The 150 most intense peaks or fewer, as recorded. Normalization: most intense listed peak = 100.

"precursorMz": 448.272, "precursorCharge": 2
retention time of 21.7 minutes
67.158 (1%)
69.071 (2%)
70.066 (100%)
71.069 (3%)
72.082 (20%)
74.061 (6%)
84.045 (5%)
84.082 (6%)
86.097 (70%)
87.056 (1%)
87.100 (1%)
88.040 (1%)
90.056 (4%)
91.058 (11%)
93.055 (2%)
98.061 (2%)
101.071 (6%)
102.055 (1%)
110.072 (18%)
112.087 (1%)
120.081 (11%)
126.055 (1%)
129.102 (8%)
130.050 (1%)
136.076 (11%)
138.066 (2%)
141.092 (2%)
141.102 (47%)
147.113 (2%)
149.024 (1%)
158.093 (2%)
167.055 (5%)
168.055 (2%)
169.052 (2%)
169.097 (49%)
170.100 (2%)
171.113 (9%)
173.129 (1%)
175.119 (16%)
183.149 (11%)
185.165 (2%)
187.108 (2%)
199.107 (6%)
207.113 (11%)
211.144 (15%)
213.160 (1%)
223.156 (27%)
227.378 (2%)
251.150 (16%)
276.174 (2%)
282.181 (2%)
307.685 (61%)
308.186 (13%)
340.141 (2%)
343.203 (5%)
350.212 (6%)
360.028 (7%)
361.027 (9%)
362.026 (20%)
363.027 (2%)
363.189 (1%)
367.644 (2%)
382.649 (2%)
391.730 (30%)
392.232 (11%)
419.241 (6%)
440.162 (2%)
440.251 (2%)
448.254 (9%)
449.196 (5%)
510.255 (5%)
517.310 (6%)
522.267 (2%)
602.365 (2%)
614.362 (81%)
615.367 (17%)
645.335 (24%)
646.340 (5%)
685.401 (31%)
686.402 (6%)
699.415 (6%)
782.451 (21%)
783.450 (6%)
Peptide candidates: {"IPAPTQLR": "secure"}
Mods: none
Chemical formula: C40H70N12O11
Cleavages seen: 5 of 7
Protein match: Lipoprotein (MXAN_2624, Q1D930)
Residues: 35-42
Measured neutral mass: 894.529 Da
Order taken from the database: T5-L7
Annotation:
70.066	P immonium
71.069	P immonium M+1
74.061	T immonium
84.045	Q-NH3 immonium
86.097	L/I immonium
87.100	L/I immonium M+1
101.071	Q immonium
112.087	R-NH3 immonium
141.102	PA-CO internal
158.093	y1-NH3
169.097	PA internal
170.100	PA internal M+1
171.113	PT-CO internal
175.119	y1
183.149	a2
199.107	PT internal
211.144	b2
282.181	b3
307.685	y5^2
308.186	y5^2 M+1
343.203	y6^2
391.730	y7^2
392.232	y7^2 M+1
440.251	PTQL internal
517.310	y4
614.362	y5
615.367	y5 M+1
685.401	y6
686.402	y6 M+1
782.451	y7
783.450	y7 M+1

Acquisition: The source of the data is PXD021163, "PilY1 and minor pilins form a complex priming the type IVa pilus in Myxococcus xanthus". The sample derives from Myxococcus xanthus DK 1622. Sample conditions: strain: DK1622 derivative. For digestion, trypsin was used. The data come from Q Exactive.